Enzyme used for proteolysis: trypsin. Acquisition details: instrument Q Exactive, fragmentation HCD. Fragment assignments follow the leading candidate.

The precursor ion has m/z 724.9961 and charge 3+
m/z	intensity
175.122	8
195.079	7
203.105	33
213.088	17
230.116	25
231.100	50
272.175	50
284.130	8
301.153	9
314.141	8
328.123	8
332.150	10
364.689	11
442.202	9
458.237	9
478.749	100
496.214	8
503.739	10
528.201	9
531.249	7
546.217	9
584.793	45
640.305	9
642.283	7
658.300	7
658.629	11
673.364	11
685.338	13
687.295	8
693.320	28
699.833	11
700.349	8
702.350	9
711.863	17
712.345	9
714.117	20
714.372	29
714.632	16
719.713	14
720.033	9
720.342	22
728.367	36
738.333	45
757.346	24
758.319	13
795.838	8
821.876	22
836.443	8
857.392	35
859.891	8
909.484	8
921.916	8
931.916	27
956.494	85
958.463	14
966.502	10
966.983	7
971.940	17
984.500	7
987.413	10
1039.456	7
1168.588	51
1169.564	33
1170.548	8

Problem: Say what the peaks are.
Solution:
* 175.12 = y1 +R
* 272.18 = y2 +P
* 458.24 = y4 +GE
* 673.36 = y6 +SK
* 956.49 = y9 +PGE
* 478.75 = y9²⁺
* 1168.59 = y11 +PD
* 584.79 = y11²⁺
* 699.83 = y13²⁺ +TE
* 757.35 = y14²⁺ +D
* 821.88 = y15²⁺ +E
* 857.39 = y16²⁺ +A
* 971.94 = y18²⁺ +TQ
* 231.10 = b2 +TE
* 332.15 = b3 +T
* 531.25 = b5 +QA
* 640.31 = y12-H2O²⁺
* 213.09 = b2-H2O
* 314.14 = b3-H2O
* 442.20 = b4-H2O
* 642.28 = b6-H2O
* 987.41 = b9-H2O
* 203.11 = a2
* 230.12 = int TQ
* 301.15 = int TQA

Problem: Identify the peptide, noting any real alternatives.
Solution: {"TETQAEDTEPDPGESKGEPR": "90%"}

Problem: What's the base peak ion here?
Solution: m/z 478.749 is labelled y9²⁺, which refers to the last 9 residues (PGESKGEPR), charge 2+.

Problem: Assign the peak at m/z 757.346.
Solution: mz=757.346; ion=y14²⁺; description=the last 14 residues (DTEPDPGESKGEPR), charge 2+

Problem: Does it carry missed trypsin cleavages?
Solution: Missed cleavages: 1; C-terminal to K16.

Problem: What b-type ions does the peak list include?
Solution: b2, b3 and b5.